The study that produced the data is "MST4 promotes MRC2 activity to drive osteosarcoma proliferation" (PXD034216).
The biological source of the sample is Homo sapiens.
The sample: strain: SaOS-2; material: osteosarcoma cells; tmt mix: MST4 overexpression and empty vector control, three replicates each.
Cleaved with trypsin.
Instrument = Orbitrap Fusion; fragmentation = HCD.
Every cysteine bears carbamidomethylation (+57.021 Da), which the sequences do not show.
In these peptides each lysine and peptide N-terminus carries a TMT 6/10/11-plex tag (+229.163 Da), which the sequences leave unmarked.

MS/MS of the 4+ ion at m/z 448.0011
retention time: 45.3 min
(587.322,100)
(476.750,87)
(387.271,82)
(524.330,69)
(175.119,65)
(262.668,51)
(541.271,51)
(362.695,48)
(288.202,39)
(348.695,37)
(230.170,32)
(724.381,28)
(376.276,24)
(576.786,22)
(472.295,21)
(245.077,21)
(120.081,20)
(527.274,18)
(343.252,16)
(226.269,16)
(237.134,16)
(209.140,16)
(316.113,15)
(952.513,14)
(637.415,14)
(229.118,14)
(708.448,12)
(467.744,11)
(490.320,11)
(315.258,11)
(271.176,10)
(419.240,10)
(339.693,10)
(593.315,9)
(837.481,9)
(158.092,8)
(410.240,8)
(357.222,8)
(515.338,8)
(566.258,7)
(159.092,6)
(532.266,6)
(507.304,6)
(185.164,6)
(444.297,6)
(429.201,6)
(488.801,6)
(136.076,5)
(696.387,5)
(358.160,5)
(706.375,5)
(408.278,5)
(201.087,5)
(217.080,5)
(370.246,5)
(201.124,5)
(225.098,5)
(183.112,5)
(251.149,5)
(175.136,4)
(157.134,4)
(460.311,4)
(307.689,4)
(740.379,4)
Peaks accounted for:
* 158.092 = y1-NH3
* 175.119 = y1
* 201.087 = internal-EA
* 201.124 = internal-LD-CO
* 209.140 = internal-HV-CO
* 217.080 = internal-ED-CO
* 229.118 = internal-LD
* 230.170 = tag ion
* 237.134 = internal-HV
* 245.077 = internal-ED
* 251.149 = internal-HL
* 262.668 = y4++
* 271.176 = y2-NH3
* 288.202 = y2
* 315.258 = a1
* 316.113 = internal-DEA
* 343.252 = b1
* 358.160 = internal-LDE
* 362.695 = b4++
* 370.246 = y3-NH3
* 387.271 = y3
* 410.240 = y7-H2O++
* 419.240 = b5++
* 444.297 = a2
* 467.744 = b6-H2O++
* 472.295 = b2
* 476.750 = b6++
* 507.304 = y4-NH3
* 524.330 = y4
* 532.266 = b7-H2O++
* 541.271 = b7++
* 576.786 = b8++
* 587.322 = b3
* 637.415 = y5
* 696.387 = a4
* 706.375 = b4-H2O
* 708.448 = y6
* 724.381 = b4
Peptide: IEDHLDEAIHVLR
Conf.: near certain
Not ruled out: none in contention
Chemical formula: C76[13C]4H130N21[15N]O24
Intensity explained: 79%
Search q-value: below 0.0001
Protein: Transcription factor E2-alpha (TCF3, P15923)
Species: Homo sapiens
Measured neutral mass: 1787.975 Da